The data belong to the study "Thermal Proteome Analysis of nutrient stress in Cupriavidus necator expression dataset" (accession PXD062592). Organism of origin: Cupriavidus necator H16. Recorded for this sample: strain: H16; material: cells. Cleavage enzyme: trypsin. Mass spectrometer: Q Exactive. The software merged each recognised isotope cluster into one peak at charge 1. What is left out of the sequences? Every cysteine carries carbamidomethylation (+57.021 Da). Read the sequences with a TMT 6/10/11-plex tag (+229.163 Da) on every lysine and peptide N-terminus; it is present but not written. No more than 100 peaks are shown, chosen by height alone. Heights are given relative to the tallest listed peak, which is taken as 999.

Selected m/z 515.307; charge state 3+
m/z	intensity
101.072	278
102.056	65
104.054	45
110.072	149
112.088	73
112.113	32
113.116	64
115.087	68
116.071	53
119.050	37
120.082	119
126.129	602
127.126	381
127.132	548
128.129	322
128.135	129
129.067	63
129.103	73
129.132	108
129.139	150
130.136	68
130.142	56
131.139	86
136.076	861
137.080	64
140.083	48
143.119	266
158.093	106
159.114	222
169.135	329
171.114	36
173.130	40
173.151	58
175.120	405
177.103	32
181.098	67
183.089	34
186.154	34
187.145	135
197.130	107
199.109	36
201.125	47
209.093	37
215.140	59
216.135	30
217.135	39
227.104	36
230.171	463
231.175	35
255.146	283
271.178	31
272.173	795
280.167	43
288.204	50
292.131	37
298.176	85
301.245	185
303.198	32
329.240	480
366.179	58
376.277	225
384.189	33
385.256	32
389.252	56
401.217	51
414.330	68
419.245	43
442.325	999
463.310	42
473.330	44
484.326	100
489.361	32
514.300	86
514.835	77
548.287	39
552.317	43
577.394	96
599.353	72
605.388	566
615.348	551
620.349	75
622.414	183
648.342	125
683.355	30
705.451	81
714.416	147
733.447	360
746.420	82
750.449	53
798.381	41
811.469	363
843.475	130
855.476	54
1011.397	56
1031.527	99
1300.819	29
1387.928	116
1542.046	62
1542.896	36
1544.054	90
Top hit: VIYQPVTIEPR
Confidence: near certain, 99%
Chemical formula: C69[13C]4H119N16[15N]O19; Explained intensity: 74%; Bonds covered: 9 of 10; Protein match: NADH-quinone oxidoreductase subunit C (nuoC, Q0KCS8); Residues: 172-182; Taxon: Cupriavidus necator; Order not fixed by the main ion series: T7-I8
Matched peaks:
- 175.120: y1
- 272.173: y2
- 401.217: y3
- 615.348: y5
- 714.416: y6
- 811.469: y7
- 329.240: b1
- 442.325: b2
- 605.388: b3
- 733.447: b4
- 158.093: y1-NH3
- 255.146: y2-NH3
- 384.189: y3-NH3
- 301.245: a1
- 414.330: a2
- 577.394: a3
- 705.451: a4
- 169.135: int. PV-CO
- 173.130: int. VT-CO
- 187.145: int. TI-CO
- 197.130: int. PV
- 199.109: int. EP-CO
- 201.125: int. VT
- 209.093: int. EP-H2O
- 215.140: int. TI
- 227.104: int. EP
- 280.167: int. PVT-H2O
- 292.131: int. YQ
- 298.176: int. PVT
- 101.072: immonium Q
- 102.056: immonium E
- 112.088: immonium R-NH3
- 136.076: immonium Y
- 230.171: tag ion
- 126.129: reporter
- 127.126: reporter
- 127.132: reporter
- 128.129: reporter
- 128.135: reporter
- 129.132: reporter
- 129.139: reporter
- 130.136: reporter
- 130.142: reporter
- 131.139: reporter
- 137.080: immonium Y 13C
- 231.175: tag ion 13C